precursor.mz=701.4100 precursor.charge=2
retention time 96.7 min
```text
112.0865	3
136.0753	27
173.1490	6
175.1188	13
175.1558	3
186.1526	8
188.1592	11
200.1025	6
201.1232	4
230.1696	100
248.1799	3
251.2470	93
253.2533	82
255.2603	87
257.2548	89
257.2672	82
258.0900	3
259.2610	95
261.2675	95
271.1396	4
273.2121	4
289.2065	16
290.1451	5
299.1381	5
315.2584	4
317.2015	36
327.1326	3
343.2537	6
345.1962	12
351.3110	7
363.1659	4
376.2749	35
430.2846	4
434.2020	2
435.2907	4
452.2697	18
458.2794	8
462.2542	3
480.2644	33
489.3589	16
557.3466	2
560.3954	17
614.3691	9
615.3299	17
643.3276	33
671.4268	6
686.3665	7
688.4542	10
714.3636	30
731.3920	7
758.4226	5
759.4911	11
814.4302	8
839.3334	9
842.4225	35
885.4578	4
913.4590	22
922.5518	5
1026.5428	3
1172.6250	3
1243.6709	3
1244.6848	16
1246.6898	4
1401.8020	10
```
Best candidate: [+229.1629]-SYYAQAIK[+229.1629]
Conf.: firm, 99%
PTMs: a TMT 6/10/11-plex tag on the N-terminus and a TMT 6/10/11-plex tag on K8
Calculated monoisotopic mass: 1400.8069 Da
Matched intensity: 39%
Bond coverage: 7 of 7
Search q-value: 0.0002
Species: Mytilus galloprovincialis
Matched peaks: 136.0753 = Imm-Y; 230.1696 = cleaved tag; 271.1396 = internal AQA; 289.2065 = a1; 317.2015 = b1; 363.1659 = internal YAQ; 376.2749 = y1; 434.2020 = internal YAQA; 452.2697 = a2; 462.2542 = b2-H2O; 480.2644 = b2; 489.3589 = y2; 560.3954 = y3; 615.3299 = a3; 643.3276 = b3; 671.4268 = y4-NH3; 686.3665 = a4; 688.4542 = y4; 714.3636 = b4; 759.4911 = y5; 814.4302 = a5; 842.4225 = b5; 913.4590 = b6; 922.5518 = y6; 1026.5428 = b7; 1401.8020 = prec
Likely also present: [+229.1629]-DIVGSGYSVRPC[+57.0215]YEDR (3+), giving 175.1188 = y1; 290.1451 = y2; 458.2794 = b2; 557.3466 = b3; 614.3691 = b4; 758.4226 = b6; 839.3334 = y6

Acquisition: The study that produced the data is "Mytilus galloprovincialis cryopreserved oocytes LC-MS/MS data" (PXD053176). Biological source: Mytilus galloprovincialis. Sample details: material: oocytes; multiplexed conditions: seawater control, DMSO 1.5 M, ethylene glycol 1.5 M, each cryoprotectant with flash freezing or monitored slow freezing; fraction: 5. The digest was prepared with trypsin. Tandem mass spectra were obtained on LTQ Orbitrap Elite.